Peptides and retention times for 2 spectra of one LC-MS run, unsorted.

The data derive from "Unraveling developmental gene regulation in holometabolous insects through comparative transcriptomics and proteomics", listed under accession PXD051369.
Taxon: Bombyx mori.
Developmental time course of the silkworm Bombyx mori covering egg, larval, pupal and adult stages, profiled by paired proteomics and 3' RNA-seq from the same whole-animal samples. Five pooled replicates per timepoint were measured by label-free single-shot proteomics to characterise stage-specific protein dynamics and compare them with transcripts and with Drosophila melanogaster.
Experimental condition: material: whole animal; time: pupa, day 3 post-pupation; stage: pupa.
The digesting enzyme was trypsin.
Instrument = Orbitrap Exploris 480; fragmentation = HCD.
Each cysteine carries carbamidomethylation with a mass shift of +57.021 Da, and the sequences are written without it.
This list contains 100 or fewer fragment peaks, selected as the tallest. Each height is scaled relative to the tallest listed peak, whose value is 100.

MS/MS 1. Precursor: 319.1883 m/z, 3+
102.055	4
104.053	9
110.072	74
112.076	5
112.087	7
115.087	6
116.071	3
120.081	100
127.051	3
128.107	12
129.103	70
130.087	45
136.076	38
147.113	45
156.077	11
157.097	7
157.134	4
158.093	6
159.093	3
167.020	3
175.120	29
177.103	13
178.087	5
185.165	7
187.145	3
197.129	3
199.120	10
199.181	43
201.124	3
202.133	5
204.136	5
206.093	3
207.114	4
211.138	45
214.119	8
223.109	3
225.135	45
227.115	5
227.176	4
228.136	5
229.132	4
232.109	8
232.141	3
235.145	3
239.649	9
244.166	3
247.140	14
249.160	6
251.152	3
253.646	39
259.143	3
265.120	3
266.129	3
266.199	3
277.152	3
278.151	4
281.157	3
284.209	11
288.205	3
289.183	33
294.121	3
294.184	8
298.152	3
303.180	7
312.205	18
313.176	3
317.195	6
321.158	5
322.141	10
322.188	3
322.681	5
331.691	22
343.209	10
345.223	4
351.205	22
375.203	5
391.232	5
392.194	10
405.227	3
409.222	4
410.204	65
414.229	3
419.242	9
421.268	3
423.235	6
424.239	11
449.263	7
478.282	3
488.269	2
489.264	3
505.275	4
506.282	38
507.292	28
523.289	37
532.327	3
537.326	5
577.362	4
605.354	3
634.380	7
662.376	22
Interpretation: [Acetyl]-RLHGVGFK, probability 0.85
Fragment ions: {"110.07": "immonium H", "112.09": "immonium R-17", "120.08": "immonium F", "129.10": "y(1)-18", "130.09": "y(1)-17", "147.11": "y(1)", "157.10": "internal GV", "199.12": "b(1)", "214.12": "internal GVG", "225.14": "b(3)^2", "251.15": "internal LH", "253.65": "b(4)^2", "277.15": "y(2)-17", "284.21": "a(2)", "294.18": "y(2)", "303.18": "b(5)^2", "312.21": "b(2)", "322.68": "y(6)^2", "331.69": "b(6)^2", "351.21": "y(3)", "405.23": "b(7)^2", "421.27": "a(3)", "449.26": "b(3)", "478.28": "parent^2", "488.27": "b(4)-18", "489.26": "b(4)-17", "506.28": "b(4)", "507.29": "y(5)", "577.36": "a(5)", "605.35": "b(5)", "634.38": "a(6)", "662.38": "b(6)"}
Retention time: 44.8 min

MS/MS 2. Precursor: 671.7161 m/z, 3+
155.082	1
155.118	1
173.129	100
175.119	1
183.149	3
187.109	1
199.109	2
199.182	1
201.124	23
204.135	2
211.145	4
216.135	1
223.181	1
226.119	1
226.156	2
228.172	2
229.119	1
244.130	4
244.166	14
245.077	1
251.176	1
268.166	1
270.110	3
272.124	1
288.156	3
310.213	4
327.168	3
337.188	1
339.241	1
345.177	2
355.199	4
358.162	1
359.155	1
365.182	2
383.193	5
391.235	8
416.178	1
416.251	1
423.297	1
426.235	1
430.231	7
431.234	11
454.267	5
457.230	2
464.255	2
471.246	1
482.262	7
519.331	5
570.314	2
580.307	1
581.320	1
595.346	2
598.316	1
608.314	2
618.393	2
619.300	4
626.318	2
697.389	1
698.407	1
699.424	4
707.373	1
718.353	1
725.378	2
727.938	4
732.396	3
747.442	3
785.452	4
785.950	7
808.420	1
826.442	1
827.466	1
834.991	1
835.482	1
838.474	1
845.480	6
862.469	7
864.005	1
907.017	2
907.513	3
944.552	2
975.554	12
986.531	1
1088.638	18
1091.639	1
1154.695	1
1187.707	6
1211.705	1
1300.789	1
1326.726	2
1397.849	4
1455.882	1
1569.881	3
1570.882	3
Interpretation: TVSGVN[Deamidated]GPLVILDEVKFPK, probability 0.99
Fragment ions: {"155.08": "internal GP", "173.13": "a(2)", "183.15": "internal PL-28", "187.11": "internal VS", "201.12": "b(2)", "211.15": "internal PL", "226.12": "internal VSG-18", "226.16": "y(2)-18", "228.17": "internal VK", "229.12": "internal LD", "244.13": "internal VSG", "244.17": "y(2)", "245.08": "internal DE", "268.17": "internal GPL", "270.11": "internal N[Deamidated]GP", "272.12": "internal GVN[Deamidated]", "288.16": "b(3)", "310.21": "internal PLV", "327.17": "b(4)-18", "345.18": "b(4)", "358.16": "internal LDE", "359.16": "internal SGVN[Deamidated]", "383.19": "internal N[Deamidated]GPL", "391.24": "y(3)", "423.30": "internal PLVI", "426.24": "b(5)-18", "457.23": "internal LDEV", "471.25": "internal ILDE", "519.33": "y(4)", "618.39": "y(5)", "699.42": "y(12)^2", "727.94": "y(13)^2", "747.44": "y(6)", "785.45": "y(14)^2", "785.95": "y(14)^2 isotope", "808.42": "b(9)-18", "826.44": "b(9)", "834.99": "y(15)^2", "862.47": "y(7)", "907.02": "y(17)^2", "907.51": "y(17)^2 isotope", "975.55": "y(8)", "1088.64": "y(9)", "1187.71": "y(10)", "1300.79": "y(11)", "1397.85": "y(12)", "1569.88": "y(14)", "1570.88": "y(14) isotope"}
Retention time: 111.7 min